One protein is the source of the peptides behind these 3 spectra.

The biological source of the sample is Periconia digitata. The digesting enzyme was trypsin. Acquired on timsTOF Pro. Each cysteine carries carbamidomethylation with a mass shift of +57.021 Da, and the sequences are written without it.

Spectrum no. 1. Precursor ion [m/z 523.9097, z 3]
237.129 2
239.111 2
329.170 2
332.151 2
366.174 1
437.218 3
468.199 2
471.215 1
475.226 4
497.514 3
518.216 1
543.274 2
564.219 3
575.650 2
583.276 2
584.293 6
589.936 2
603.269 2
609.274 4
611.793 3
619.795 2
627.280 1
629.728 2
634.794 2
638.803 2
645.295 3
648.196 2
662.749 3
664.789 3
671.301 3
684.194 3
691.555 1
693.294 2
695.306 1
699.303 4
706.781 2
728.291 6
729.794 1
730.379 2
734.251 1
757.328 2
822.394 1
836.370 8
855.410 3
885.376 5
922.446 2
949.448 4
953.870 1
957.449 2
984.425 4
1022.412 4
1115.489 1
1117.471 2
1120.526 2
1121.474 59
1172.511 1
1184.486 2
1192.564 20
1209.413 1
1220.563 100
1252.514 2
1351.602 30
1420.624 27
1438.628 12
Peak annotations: 237.129 b2; 366.174 b3; 475.226 b8^2; 603.269 y6-H2O; 699.303 b6; 836.370 b7; 949.448 b8; 1121.474 b10; 1192.564 a11; 1220.563 b11; 1351.602 b12; 1420.624 b13-H2O; 1438.628 b13
Peptide matches:
1. VHEFADHLGDVMSL (secure, 98%)

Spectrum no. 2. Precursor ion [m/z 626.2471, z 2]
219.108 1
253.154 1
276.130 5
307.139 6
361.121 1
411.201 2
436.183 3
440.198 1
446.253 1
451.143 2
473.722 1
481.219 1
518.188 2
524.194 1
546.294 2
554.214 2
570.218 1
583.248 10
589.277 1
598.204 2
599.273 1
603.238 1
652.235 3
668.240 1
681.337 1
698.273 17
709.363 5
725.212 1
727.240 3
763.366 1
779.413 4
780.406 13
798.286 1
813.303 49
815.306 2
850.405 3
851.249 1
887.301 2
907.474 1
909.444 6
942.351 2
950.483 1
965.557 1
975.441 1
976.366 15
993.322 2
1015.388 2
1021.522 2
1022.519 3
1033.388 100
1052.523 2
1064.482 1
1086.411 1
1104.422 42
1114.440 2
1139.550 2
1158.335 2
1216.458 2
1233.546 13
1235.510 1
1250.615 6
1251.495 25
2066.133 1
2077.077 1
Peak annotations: 219.108 b2; 276.130 b3; 307.139 y2; 436.183 y3; 451.143 int(GYDD); 554.214 b5; 583.248 y4; 698.273 y5; 798.286 b7-H2O; 813.303 y6; 976.366 y7; 1015.388 y8-H2O; 1033.388 y8; 1086.411 y9-H2O; 1104.422 y9; 1251.495 p
Peptide matches:
1. FAGYDDFECK (secure, 99%)

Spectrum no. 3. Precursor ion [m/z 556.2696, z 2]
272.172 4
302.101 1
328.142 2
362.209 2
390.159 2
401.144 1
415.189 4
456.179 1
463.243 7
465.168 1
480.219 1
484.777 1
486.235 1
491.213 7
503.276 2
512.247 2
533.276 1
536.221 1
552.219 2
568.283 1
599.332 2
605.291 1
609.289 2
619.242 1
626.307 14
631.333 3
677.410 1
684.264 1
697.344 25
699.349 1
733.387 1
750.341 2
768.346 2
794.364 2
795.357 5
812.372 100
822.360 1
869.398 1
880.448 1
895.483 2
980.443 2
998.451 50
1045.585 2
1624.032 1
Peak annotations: 272.172 a2; 362.209 y3; 415.189 b3; 463.243 y4; 486.235 b4; 491.213 y8-NH3^2; 609.289 y5-NH3; 626.307 y5; 697.344 y6; 750.341 b6; 794.364 y7-H2O; 795.357 y7-NH3; 812.372 y7; 980.443 y8-H2O; 998.451 y8
Peptide matches:
1. IWDAYTTNK (secure, 99%)

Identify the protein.
Uncharacterized protein (PDIGIT_LOCUS14383, A0A9W4US69).

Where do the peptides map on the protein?
IWDAYTTNK (91-99), VHEFADHLGDVMSL (187-200), FAGYDDFECK (297-306).

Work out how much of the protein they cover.
9%, that is 33 of 351 residues.